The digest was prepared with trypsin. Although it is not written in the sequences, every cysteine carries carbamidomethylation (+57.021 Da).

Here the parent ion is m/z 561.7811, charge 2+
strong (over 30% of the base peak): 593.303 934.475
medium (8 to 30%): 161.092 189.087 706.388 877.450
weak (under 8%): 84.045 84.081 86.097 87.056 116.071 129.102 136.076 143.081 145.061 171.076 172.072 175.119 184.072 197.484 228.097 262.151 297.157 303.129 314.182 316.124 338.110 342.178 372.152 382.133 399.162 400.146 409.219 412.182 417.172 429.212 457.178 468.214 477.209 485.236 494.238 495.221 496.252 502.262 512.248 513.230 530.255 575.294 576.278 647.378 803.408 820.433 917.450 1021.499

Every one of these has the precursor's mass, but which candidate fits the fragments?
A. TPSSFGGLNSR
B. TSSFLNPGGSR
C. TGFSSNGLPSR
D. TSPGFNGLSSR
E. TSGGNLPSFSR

Candidate E: TSGGNLPSFSR. How many b and y ions match? 3 for A, 5 for B, 4 for C, 5 for D and 15 for E.

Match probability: 0.99
Ion assignments:
  86.097 imm L/I
  87.056 imm N
  145.061 internal SG
  161.092 a(2)
  171.076 b(2)-H2O
  172.072 internal GN
  175.119 y(1)
  189.087 b(2)
  228.097 b(3)-H2O
  262.151 y(2)
  297.157 y(5)++
  303.129 b(4)
  316.124 internal SGGN
  342.178 internal GGNL
  399.162 b(5)-H2O
  400.146 b(5)-NH3
  409.219 y(3)
  417.172 b(5)
  496.252 y(4)
  502.262 a(6)
  512.248 b(6)-H2O
  513.230 b(6)-NH3
  530.255 b(6)
  575.294 y(5)-H2O
  576.278 y(5)-NH3
  593.303 y(5)
  706.388 y(6)
  803.408 y(7)-NH3
  820.433 y(7)
  877.450 y(8)
  917.450 y(9)-NH3
  934.475 y(9)
  1021.499 y(10)